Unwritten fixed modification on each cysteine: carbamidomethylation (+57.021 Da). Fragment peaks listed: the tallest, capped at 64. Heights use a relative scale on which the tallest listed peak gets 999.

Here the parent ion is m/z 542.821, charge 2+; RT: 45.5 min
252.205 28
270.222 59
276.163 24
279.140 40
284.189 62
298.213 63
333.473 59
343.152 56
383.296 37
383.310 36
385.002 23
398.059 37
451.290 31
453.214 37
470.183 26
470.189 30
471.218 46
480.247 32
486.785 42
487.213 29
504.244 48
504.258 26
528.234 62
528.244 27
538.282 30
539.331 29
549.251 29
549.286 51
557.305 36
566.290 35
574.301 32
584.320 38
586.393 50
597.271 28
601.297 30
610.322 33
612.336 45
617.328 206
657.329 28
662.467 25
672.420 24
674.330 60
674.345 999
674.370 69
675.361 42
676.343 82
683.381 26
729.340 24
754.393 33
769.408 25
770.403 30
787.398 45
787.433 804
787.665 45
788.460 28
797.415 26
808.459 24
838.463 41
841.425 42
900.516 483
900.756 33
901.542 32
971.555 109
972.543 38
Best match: LAILGLDNAGK (0.99)
Calculated mass: 1083.6288 Da
Backbone bonds with an ion: 6 of 10
From protein: GTP-binding protein (NEF87_004951, A0ABY6HZ94)
Position in protein: 17-27
Precursor neutral mass: 1083.627 Da
Order not fixed by the main ion series: D7-K11
Assignments: 674.345 [y7], 787.433 [y8], 900.516 [y9], 617.328 [y6], 971.555 [y10], 298.213 [b3], 270.222 [a3], 504.244 [y5], 770.403 [y8-NH3], 487.213 [y5-NH3], 657.329 [y7-NH3]

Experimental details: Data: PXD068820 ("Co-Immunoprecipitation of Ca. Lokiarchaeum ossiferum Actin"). Biological source: Candidatus Lokiarchaeum ossiferum. The sample: material: formaldehyde-crosslinked cell lysate; treatment: anti-Lokiactin antibody pull-down; extract: immunoprecipitation, on-bead digest. Digestion of the proteins employed trypsin. The data come from timsTOF HT.